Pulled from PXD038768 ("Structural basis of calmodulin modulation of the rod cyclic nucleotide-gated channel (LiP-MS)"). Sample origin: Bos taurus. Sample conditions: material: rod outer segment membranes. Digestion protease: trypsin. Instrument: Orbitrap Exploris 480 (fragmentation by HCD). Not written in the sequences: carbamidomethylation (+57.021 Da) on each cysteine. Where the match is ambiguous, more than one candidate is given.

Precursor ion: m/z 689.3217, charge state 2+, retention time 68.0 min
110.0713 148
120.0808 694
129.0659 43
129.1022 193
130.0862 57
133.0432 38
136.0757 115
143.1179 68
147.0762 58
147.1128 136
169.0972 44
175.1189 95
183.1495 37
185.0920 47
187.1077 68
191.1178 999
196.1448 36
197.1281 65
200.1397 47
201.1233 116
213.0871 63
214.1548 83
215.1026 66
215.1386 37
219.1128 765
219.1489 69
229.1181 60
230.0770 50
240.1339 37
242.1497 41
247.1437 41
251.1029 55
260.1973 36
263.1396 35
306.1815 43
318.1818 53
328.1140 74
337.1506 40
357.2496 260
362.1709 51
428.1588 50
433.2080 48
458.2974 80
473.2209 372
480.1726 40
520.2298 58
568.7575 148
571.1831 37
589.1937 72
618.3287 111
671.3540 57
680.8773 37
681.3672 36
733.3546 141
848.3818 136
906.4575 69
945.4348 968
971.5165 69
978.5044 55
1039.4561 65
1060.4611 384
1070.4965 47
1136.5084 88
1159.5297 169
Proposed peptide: AFVDPDDCTPLK
Probability: 0.99
Next best: n/a
Calculated mass: 1376.6282 Da
Observed mass: 1376.629 Da
Specificity: one end was not made by the enzyme
Stretches of unproven order: A1-F2
Fragment ions:
| m/z | ion |
|---|---|
| 120.0808 | F immonium |
| 129.1022 | y1-H2O |
| 130.0862 | y1-NH3 |
| 133.0432 | C(cam) immonium |
| 147.1128 | y1 |
| 185.0920 | DP-CO internal |
| 187.1077 | VD-CO internal |
| 191.1178 | a2 |
| 213.0871 | DP internal |
| 215.1026 | VD internal |
| 219.1128 | b2 |
| 219.1489 | FV-CO internal |
| 247.1437 | FV internal |
| 260.1973 | y2 |
| 318.1818 | b3 |
| 328.1140 | DPD internal |
| 357.2496 | y3 |
| 362.1709 | FVD internal |
| 433.2080 | b4 |
| 458.2974 | y4 |
| 473.2209 | y8 2+ |
| 589.1937 | PDDCT internal |
| 618.3287 | y5 |
| 733.3546 | y6 |
| 848.3818 | y7 |
| 945.4348 | y8 |
| 1060.4611 | y9 |
| 1159.5297 | y10 |